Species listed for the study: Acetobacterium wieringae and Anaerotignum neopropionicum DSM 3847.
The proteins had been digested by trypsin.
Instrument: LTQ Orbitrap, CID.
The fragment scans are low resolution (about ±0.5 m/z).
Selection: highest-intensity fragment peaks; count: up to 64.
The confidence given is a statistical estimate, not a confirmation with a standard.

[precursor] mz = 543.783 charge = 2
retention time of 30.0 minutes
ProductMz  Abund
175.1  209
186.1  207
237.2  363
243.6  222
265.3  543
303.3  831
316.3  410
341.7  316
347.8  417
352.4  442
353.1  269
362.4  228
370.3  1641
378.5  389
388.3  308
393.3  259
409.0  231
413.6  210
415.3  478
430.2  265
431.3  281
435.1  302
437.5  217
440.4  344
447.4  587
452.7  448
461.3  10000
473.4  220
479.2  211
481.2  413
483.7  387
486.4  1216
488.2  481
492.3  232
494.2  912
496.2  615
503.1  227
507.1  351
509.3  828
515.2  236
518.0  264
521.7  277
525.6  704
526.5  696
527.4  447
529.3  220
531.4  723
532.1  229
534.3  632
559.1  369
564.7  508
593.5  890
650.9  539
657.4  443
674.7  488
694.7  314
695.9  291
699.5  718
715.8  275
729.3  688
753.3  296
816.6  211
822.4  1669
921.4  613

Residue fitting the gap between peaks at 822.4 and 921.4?
The residue matching the gap of 99.0 is valine (V), residue mass 99.1.

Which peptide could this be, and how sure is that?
{"HVENITQVF": "95%"}

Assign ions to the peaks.
mz,ion
461.3,b8(2+)
822.4,b7
494.2,y4
921.4,b8
237.2,b2
393.3,y3

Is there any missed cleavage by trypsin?
No missed sites.